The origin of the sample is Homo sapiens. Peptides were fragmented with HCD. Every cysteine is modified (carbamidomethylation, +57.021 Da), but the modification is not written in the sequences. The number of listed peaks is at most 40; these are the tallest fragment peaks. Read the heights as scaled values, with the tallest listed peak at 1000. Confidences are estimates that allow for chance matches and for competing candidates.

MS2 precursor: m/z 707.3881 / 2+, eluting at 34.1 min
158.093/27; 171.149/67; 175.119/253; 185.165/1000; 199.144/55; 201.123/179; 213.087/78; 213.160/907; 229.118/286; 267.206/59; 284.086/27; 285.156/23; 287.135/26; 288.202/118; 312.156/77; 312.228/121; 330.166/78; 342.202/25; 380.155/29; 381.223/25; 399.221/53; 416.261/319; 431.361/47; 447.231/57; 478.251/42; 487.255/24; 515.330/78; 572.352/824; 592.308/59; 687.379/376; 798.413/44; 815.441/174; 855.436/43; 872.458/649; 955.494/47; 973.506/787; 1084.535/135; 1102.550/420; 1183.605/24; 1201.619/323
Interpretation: LVVETGQDGVQIR (secure, 99%)
Chemical formula: C60H104N18O21
Calculated mass: 1412.7623 Da
Precursor error: -0.5 ppm
Explained intensity: 96%
Protein: G patch domain-containing protein 4 (GPATCH4, Q5T3I0)
Protein positions: 76-88
Species: Homo sapiens
Precursor neutral mass: 1412.762 Da
Residues the ladder does not order: L1-V2
Fragment annotation:
  158.09 y1-17
  171.15 internal VV-28
  175.12 y1
  185.17 a2
  199.14 internal VV
  201.12 internal VE-28
  213.16 b2
  229.12 internal VE
  285.16 internal GVQ
  287.14 internal TGQ
  288.20 y2
  312.16 internal VET-18
  312.23 b3
  330.17 internal VET
  399.22 y7-18^2+
  416.26 y3
  478.25 y9-18^2+
  487.26 y9^2+
  515.33 y4
  572.35 y5
  592.31 y11-18^2+
  687.38 y6
  798.41 y7-17
  815.44 y7
  855.44 y8-17
  872.46 y8
  955.49 y9-18
  973.51 y9
  1084.54 y10-18
  1102.55 y10
  1183.61 y11-18
  1201.62 y11